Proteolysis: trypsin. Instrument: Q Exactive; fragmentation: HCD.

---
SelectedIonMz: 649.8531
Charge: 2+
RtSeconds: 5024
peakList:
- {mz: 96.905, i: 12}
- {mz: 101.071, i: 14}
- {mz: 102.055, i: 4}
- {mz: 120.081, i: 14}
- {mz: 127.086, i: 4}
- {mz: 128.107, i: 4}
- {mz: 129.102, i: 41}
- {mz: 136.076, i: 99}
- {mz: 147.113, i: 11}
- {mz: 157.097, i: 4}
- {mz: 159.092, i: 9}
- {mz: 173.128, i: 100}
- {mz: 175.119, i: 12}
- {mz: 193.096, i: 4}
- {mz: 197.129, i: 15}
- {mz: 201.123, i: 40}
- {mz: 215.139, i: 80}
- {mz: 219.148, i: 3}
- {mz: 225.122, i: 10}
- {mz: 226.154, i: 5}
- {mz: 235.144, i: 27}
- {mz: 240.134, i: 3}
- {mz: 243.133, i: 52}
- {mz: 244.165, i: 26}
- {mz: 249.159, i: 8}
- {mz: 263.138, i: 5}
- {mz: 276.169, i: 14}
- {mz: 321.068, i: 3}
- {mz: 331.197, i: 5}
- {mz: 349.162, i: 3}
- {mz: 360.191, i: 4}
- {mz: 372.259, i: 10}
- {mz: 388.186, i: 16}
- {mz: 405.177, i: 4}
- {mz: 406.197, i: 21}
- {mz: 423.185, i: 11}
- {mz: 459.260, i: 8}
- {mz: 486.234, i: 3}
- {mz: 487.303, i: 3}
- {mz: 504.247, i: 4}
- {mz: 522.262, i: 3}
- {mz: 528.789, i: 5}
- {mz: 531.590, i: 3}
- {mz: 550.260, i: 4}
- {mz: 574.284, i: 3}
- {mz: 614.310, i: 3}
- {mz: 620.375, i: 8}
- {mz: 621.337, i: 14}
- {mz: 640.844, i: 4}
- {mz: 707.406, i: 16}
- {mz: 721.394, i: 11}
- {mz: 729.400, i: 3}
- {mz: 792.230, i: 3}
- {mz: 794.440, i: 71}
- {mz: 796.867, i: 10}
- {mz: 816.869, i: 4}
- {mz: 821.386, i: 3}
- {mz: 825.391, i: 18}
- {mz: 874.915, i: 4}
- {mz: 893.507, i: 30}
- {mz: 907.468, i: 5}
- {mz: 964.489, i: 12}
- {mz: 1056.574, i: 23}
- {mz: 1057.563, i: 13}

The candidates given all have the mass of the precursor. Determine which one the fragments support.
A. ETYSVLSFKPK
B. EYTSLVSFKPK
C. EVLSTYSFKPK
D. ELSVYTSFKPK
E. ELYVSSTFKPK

E.

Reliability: 99%
Annotated peaks:
m/z 102.055: a1
m/z 120.081: immonium F
m/z 129.102: y1-H2O
m/z 136.076: immonium Y
m/z 147.113: y1
m/z 215.139: a2
m/z 225.122: b2-H2O
m/z 226.154: y2-H2O
m/z 235.144: internal YV-CO
m/z 243.133: b2
m/z 244.165: y2
m/z 263.138: internal YV
m/z 276.169: internal FK
m/z 372.259: y3
m/z 388.186: b3-H2O
m/z 406.197: b3
m/z 423.185: internal SSTF
m/z 528.789: y9++
m/z 574.284: b5-H2O
m/z 620.375: y5
m/z 640.844: precursor-H2O++
m/z 707.406: y6
m/z 794.440: y7
m/z 893.507: y8
m/z 1056.574: y9